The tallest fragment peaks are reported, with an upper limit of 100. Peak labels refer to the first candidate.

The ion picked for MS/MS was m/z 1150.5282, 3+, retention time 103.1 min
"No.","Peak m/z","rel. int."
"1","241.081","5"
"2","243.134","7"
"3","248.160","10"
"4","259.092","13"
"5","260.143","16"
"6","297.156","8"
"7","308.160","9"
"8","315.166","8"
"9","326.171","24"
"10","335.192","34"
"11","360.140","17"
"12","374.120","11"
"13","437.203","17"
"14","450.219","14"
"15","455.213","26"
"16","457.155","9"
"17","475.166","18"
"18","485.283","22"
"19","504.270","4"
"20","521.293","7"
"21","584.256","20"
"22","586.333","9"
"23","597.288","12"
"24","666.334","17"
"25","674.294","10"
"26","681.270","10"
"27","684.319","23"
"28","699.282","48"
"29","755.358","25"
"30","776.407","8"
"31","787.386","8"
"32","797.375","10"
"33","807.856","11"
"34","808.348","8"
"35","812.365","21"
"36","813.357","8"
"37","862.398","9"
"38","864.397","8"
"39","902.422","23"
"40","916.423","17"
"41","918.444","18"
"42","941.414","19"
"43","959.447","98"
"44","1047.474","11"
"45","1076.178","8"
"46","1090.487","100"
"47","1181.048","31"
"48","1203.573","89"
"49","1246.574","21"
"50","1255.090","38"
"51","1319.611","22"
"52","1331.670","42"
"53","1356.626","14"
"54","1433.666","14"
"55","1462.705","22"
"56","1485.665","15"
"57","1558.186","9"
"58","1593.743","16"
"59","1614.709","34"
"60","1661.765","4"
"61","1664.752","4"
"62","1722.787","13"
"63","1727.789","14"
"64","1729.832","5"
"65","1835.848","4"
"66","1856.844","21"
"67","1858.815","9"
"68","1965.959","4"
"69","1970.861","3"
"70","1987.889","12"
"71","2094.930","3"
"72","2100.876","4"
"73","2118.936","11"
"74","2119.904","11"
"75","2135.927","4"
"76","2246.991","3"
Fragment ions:
248.16: y2
335.19: y3
450.22: y4
597.29: y5
684.32: y6
755.36: y7
902.42: y8
959.45: y9
1090.49: y10
1203.57: y11
1331.67: y12
666.33: y12^2
1462.71: y13
1593.74: y14
797.38: y14^2
1722.79: y15
1835.85: y16
918.44: y16^2
1047.47: y18^2
1255.09: y22^2
1319.61: y23^2
1433.67: y25^2
326.17: b3
455.21: b4
584.26: b5
699.28: b6
812.37: b7
941.41: b8
1356.63: b12
1485.67: b13
1614.71: b14
807.86: b14^2
1727.79: b15
864.40: b15^2
1856.84: b16
1987.89: b17
2118.94: b18
2246.99: b19
1558.19: b27^2
1246.57: y22-17^2
308.16: b3-18
437.20: b4-18
681.27: b6-18
1970.86: b17-17
2100.88: b18-18
241.08: internal EE-18
243.13: internal LE
259.09: internal EE
260.14: internal MK
297.16: internal EGK-18
315.17: internal EGK
360.14: internal TEE
374.12: internal EED
475.17: internal TEED
504.27: internal MMKL
Peptide: [Gln->pyro-Glu]-QITEEDLEGKTEEEIEMMKLMGFASFDSTK (99%)
Molecular formula: C148H233N33O55S3; Calculated monoisotopic mass: 3448.5612 Da; Mass error: +0.5 ppm; Explained intensity: 85%; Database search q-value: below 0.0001; From protein: U4/U6.U5 small nuclear ribonucleoprotein 27 kDa protein (Snrnp27, Q8K194); Protein positions: 87-116; Organism: Mus musculus; Precursor neutral mass: 3448.563 Da; Order not shown by the fragments: Q1-T3, G9-E12, T29-K30

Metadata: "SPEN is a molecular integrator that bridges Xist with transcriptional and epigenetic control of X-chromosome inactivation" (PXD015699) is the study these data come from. Species sampled: Mus musculus. Sample conditions: material: nuclear extract; extract: GFP-trap immunoprecipitate. Peptides were generated by digestion with trypsin. Instrument: Q Exactive HF-X; fragmentation: HCD.